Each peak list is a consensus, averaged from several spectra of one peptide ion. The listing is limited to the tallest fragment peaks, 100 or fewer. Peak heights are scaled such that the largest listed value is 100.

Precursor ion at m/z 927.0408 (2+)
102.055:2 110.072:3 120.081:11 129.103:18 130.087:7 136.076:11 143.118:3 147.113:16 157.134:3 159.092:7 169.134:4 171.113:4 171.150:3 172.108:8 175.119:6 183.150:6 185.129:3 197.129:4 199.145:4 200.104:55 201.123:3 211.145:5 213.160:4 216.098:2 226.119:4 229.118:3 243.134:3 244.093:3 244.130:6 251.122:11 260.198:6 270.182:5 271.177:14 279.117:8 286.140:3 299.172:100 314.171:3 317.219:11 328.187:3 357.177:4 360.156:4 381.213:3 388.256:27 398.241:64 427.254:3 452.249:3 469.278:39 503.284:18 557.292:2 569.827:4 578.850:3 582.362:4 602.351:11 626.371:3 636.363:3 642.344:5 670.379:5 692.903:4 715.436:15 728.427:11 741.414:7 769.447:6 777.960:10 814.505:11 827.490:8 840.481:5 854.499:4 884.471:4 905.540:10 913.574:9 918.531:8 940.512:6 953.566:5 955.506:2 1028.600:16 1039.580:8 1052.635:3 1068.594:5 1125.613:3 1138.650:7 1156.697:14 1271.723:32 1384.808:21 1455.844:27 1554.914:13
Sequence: (+43.01)-GVVVAIDKDVVLVDAGLK 0.99
Share of listed intensity explained: 82% | Cleavages seen: 16 of 17 | Protein match: Small ribosomal subunit protein bS1 (rpsA, P0AG67) | Protein positions: 26-43 | Taxon: Escherichia coli
Matched peaks: 129.10 y1-H2O, 130.09 y1-NH3, 143.12 internal-VA-CO, 147.11 y1, 157.13 internal-AI-CO, 171.11 internal-VA, 171.15 internal-VV-CO, 172.11 a2, 185.13 internal-AI, 199.15 internal-VV, 200.10 b2, 201.12 internal-ID-CO, 213.16 internal-VL, 229.12 internal-ID, 244.09 internal-DAG, 244.13 internal-DK, 260.20 y2, 270.18 internal-VVA, 271.18 a3, 286.14 internal-VDA, 299.17 b3, 314.17 internal-DVV, 317.22 y3, 328.19 internal-LVD, 357.18 internal-DAGL, 388.26 y4, 398.24 b4, 427.25 internal-DVVL, 469.28 b5, 503.28 y5, 569.83 b11^2, 578.85 y11^2, 582.36 b6, 602.35 y6, 626.37 b12^2, 636.36 y12^2, 692.90 y13^2, 715.44 y7, 728.43 y14^2, 769.45 y15-NH3^2, 777.96 y15^2, 814.51 y8, 827.49 y16^2, 913.57 y9, 918.53 precursor-NH3^2, 940.51 b9, 1028.60 y10, 1039.58 b10, 1138.65 b11, 1156.70 y11, 1271.72 y12, 1384.81 y13, 1455.84 y14, 1554.91 y15

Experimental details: The sample originates from Escherichia coli. The spectra were recorded with HCD fragmentation.